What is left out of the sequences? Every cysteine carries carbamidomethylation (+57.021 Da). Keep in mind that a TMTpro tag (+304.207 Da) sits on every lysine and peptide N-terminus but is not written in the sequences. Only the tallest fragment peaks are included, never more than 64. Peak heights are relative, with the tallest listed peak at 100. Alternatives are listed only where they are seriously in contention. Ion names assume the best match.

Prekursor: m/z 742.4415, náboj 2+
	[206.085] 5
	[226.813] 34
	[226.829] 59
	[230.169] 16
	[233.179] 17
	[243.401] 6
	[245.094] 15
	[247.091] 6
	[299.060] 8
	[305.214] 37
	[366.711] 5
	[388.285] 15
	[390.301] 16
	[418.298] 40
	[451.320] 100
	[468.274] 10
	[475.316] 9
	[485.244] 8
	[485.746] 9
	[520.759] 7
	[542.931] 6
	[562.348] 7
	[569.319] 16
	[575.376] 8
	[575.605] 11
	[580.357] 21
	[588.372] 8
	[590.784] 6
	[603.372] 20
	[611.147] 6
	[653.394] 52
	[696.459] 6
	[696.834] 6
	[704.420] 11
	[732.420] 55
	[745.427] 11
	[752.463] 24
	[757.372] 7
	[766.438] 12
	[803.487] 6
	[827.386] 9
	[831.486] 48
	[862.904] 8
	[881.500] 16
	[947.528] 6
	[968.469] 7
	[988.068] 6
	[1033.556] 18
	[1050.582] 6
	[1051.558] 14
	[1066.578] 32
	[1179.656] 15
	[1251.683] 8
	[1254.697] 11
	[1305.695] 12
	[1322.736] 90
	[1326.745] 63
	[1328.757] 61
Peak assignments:
451.320,y1
653.394,y2
752.463,y3
881.500,y4
1066.578,y6
418.298,b1
475.316,b2
603.372,b3
732.420,b4
831.486,b5
1033.556,b6
390.301,a1
575.376,a3
704.420,a4
803.487,a5
305.214,intact tag
Proposed sequence: LGQEVW[Oxidation]K
How sure: 90%
Could also be: none
Elemental formula: C56[13C]14H112N12[15N]4O18
Theoretical neutral mass: 1482.8692 Da
Mass error: -0.5 ppm
Matched intensity: 43%
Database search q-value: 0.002

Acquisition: enzyme=trypsin. The mass spectrometer was Orbitrap Fusion Lumos.